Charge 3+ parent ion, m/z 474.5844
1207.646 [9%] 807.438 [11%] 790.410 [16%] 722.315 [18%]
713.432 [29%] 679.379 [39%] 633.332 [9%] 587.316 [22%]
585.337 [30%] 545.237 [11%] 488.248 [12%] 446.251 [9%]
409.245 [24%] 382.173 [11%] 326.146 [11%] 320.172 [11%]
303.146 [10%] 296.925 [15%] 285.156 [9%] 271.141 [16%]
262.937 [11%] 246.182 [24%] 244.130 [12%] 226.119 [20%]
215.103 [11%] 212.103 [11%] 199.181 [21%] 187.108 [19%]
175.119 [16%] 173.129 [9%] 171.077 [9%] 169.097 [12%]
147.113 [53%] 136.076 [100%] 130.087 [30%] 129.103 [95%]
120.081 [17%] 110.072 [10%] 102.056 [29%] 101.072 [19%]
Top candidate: VDKNSAQGNVYVK
Confidence in the match: firm, 99%
Modified residues: none
Elemental formula: C61H100N18O21
Monoisotopic mass: 1420.7310 Da
Share of listed intensity explained: 55%
Backbone bonds with an ion: 6 of 12
Protein: RNA-binding protein 39 (Rbm39, Q8VH51)
Residues: 465-477
Specificity: one end was not made by the enzyme
Annotation: 147.113 -> y(1), 246.182 -> y(2), 409.245 -> y(3), 679.379 -> y(6), 807.438 -> y(7), 1207.646 -> y(11), 215.103 -> b(2), 129.103 -> y(1)-H2O, 130.087 -> y(1)-NH3, 790.410 -> y(7)-NH3, 187.108 -> a(2), 271.141 -> GNV internal, 101.072 -> Imm-Q, 136.076 -> Imm-Y

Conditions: Sample from Mus musculus. Protease: trypsin. Note that the instrument was Q Exactive HF. Charge deconvolution was applied to those fragments whose charge was readable.